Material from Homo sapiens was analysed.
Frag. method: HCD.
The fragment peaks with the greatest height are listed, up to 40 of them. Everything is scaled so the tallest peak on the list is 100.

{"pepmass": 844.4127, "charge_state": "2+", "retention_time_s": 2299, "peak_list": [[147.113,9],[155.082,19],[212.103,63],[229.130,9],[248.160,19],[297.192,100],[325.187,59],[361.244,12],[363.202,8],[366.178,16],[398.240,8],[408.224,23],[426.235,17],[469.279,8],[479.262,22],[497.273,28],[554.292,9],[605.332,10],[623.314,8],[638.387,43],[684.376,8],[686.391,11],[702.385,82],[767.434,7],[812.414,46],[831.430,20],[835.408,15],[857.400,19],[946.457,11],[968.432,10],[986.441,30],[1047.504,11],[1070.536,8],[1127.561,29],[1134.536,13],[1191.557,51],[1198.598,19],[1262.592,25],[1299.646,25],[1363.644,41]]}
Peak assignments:
147.113  y1+
248.160  y2+
361.244  y3+
605.332  y5+
702.385  y6+
831.430  y7+
946.457  y8+
1047.504  y9+
1134.536  y10+
1191.557  y11+
1262.592  y12+
1363.644  y13+
155.082  b2+
212.103  b3+
325.187  b4+
426.235  b5+
497.273  b6+
554.292  b7+
857.400  b10+
986.441  b11+
638.387  y6-CH4SO+
684.376  y6-H2O+
767.434  y7-CH4SO+
1070.536  y10-CH4SO+
1127.561  y11-CH4SO+
1198.598  y12-CH4SO+
1299.646  y13-CH4SO+
408.224  b5-H2O+
479.262  b6-H2O+
623.314  b8-H2O+
968.432  b11-H2O+
297.192  a4+
398.240  a5+
469.279  a6+
812.414  p-CH4SO++
835.408  p-H2O++
Plausible peptides:
- PGGITAGSTDEPPM[Oxidation]LTK (prob. 99%)
Monoisotopic mass: 1686.8135 Da; Error: -1.5 ppm; Taxon: Homo sapiens; Neutral mass: 1686.811 Da; Residues whose order the peaks leave open: P1-G2, P13-M14